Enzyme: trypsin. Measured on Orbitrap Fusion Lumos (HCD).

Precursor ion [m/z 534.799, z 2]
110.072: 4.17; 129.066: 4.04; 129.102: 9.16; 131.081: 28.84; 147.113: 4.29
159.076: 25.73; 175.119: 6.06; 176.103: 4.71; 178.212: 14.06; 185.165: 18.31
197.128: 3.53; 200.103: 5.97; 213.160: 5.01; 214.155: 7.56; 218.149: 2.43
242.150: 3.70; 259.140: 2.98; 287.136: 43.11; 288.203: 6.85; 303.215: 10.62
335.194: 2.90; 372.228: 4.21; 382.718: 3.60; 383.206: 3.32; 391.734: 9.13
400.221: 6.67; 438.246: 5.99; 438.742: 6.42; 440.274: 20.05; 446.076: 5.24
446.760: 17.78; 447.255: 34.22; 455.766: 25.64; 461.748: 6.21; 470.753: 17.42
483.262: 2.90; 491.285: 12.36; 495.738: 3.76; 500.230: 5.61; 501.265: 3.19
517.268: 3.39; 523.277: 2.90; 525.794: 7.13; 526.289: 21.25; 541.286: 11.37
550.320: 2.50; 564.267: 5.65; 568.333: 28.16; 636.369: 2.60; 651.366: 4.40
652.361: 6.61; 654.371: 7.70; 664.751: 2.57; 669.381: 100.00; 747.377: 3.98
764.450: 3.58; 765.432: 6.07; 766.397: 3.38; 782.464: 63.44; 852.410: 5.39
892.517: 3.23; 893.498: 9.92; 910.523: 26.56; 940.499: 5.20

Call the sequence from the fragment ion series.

The precursor has m/z 534.799 and charge 2+, which gives a neutral mass of 1067.583 Da.

y ions, from the C-terminus, starting at water plus a proton (19.018):
y1 147.113: +128.095 = K
y2 303.215: +156.102 = R
y3 440.274: +137.059 = H
y4 568.333: +128.059 = Q
y5 669.381: +101.048 = T
y6 782.464: +113.083 = L/I
y7 910.523: +128.059 = Q
Last y -> MH+ (whole peptide): 158.07 = a gap consistent with A + S, or G + T

b ladder (N-terminus first), start = proton (1.007):
b2 159.076: +158.069 = a gap consistent with A + S, or G + T
b3 287.136: +128.060 = Q
b4 400.221: +113.085 = L/I
b5 501.265: +101.044 = T

These steps get as far as [158.069 Da]QLTQHRK, leaving the gaps open. L is written for L/I.

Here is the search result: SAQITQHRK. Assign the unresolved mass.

SA weighs 158.069, for the gap of 158.069.
Total: 1067.584 Da calculated, 1067.583 Da from the precursor.

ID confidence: 99%
Marked peaks:
| m/z | ion |
|---|---|
| 110.072 | immonium H |
| 129.102 | y1-H2O |
| 131.081 | a2 |
| 147.113 | y1 |
| 159.076 | b2 |
| 200.103 | internal AQ |
| 214.155 | internal QI-CO |
| 242.150 | internal QI |
| 259.140 | a3 |
| 287.136 | b3 |
| 303.215 | y2 |
| 335.194 | y5²⁺ |
| 372.228 | a4 |
| 391.734 | y6²⁺ |
| 400.221 | b4 |
| 440.274 | y3 |
| 446.760 | y7-H2O²⁺ |
| 447.255 | y7-NH3²⁺ |
| 455.766 | y7²⁺ |
| 461.748 | b8²⁺ |
| 483.262 | b5-H2O |
| 491.285 | y8²⁺ |
| 501.265 | b5 |
| 523.277 | internal TQHR |
| 525.794 | p-H2O²⁺ |
| 526.289 | p-NH3²⁺ |
| 550.320 | y4-H2O |
| 568.333 | y4 |
| 651.366 | y5-H2O |
| 652.361 | y5-NH3 |
| 669.381 | y5 |
| 764.450 | y6-H2O |
| 765.432 | y6-NH3 |
| 782.464 | y6 |
| 892.517 | y7-H2O |
| 893.498 | y7-NH3 |
| 910.523 | y7 |